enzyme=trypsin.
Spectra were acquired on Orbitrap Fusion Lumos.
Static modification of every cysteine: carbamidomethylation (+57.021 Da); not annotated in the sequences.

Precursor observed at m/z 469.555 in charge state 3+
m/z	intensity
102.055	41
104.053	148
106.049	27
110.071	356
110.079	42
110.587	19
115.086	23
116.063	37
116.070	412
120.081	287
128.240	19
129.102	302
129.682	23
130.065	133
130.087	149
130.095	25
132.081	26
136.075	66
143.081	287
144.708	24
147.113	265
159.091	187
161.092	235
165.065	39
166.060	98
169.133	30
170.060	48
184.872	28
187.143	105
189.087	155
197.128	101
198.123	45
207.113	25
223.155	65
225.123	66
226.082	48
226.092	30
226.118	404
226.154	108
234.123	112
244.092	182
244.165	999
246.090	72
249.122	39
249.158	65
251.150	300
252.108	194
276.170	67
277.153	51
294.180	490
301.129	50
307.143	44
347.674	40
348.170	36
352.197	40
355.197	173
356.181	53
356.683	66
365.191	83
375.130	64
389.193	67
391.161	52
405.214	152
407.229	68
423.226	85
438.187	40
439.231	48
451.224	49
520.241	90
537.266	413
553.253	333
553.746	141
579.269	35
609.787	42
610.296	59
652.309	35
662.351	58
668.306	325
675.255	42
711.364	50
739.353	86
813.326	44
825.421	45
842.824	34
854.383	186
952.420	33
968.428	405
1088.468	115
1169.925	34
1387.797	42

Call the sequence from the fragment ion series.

The precursor is at m/z 469.555, its charge is 3+, and its neutral mass is 1405.643 Da.

y ladder from the C-terminus, baseline water + proton = 19.018:
y1 147.113: +128.095 = K
y2 294.180: +147.067 = F
y3 423.226: +129.046 = E
y4 537.266: +114.040 = N
y5 668.306: +131.040 = M
y6 854.383: +186.077 = W
y7 968.428: +114.045 = N
Between the last y ion and the whole peptide (MH+): 438.22 = residues not identified by this step

b ladder, starting at 1.007 for a proton, read from the N-terminus:
b2 189.087: +188.080 = a gap that could be G + M, or S + T
b4 439.231: +250.144 = a gap that could be H + L/I
b6 739.353: +300.122 = a gap that could be H + Y, or N + W

These steps get as far as <188.080><250.144>NWMNEFK, leaving the gaps open.

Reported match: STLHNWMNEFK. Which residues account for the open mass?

188.080 Da is ST, whose residues add up to 188.080.
250.144 Da is LH, whose residues add up to 250.143.
Calculated mass 1405.645 Da; observed 1405.643 Da.

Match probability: 99%
Identified fragments:
294.180	y2
537.266	y4
968.428	y7
110.071	imm. H
553.253	y8++
668.306	y5
129.102	y1-H2O
251.150	LH internal
120.081	imm. F
147.113	y1
161.092	a2
252.108	HN internal
159.091	imm. W
854.383	y6
244.092	NE internal
189.087	b2
405.214	y3-H2O
130.087	y1-NH3
104.053	imm. M
1088.468	y8-NH3
520.241	y4-NH3
739.353	b6
423.226	y3
365.191	LHN internal
246.090	MN internal
276.170	y2-H2O
223.155	LH-CO internal
375.130	MNE internal
391.161	NEF internal
277.153	y2-NH3
301.129	NW internal
226.082	NE-H2O internal
439.231	b4
609.787	y9++
102.055	imm. E
438.187	HNW internal
352.197	TLH internal